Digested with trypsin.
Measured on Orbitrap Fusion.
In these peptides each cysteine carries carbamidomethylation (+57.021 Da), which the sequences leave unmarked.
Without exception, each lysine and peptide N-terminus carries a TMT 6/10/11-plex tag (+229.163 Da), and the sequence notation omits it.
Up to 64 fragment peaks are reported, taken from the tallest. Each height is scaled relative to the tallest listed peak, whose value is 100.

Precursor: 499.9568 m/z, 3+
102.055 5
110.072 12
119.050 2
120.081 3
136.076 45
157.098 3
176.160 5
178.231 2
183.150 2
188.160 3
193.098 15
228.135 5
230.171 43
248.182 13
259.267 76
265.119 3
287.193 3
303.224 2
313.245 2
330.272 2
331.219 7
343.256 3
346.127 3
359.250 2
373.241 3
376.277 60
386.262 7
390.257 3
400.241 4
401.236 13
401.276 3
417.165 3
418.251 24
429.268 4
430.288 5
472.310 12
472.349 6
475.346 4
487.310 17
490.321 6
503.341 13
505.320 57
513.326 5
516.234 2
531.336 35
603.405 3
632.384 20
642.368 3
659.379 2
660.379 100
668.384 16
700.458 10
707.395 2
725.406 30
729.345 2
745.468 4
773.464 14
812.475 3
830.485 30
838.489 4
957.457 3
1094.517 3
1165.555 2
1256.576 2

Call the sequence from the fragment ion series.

The neutral mass calculated from the precursor m/z 499.9568 and charge 3+ is 1496.849 Da.

y ladder, read from the C-terminal end, beginning with water plus a proton (19.018):
y1 376.277: +357.259 = K(+229.16)
y2 505.320: +129.043 = E
y3 668.384: +163.064 = Y
y4 725.406: +57.022 = G
y5 838.489: +113.083 = L/I
Last y -> MH+ (whole peptide): 659.37 = a gap of unknown composition

From the N-terminus, the b series, with one proton (1.007) as its origin:
b1 331.219: +330.212 = T with the terminal +229.16
b2 418.251: +87.032 = S
b3 531.336: +113.085 = L/I
b4 660.379: +129.043 = E
b5 773.464: +113.085 = L/I
b6 830.485: +57.021 = G
From the end of the b ladder to the whole peptide (MH+, less water): 649.36 = a gap of unknown composition

The peptide matched here is TSLELGYEK; its mass is calculated as 1496.849 Da. Caveat: nothing in these steps tells L from I.

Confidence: 0.99
Fragment assignments:
376.277	y1
505.320	y2
668.384	y3
725.406	y4
838.489	y5
331.219	b1
418.251	b2
531.336	b3
660.379	b4
773.464	b5
830.485	b6
359.250	y1-NH3
487.310	y2-H2O
707.395	y4-H2O
400.241	b2-H2O
513.326	b3-H2O
642.368	b4-H2O
812.475	b6-H2O
303.224	a1
390.257	a2
503.341	a3
632.384	a4
745.468	a5
102.055	imm. E
136.076	imm. Y
230.171	tag ion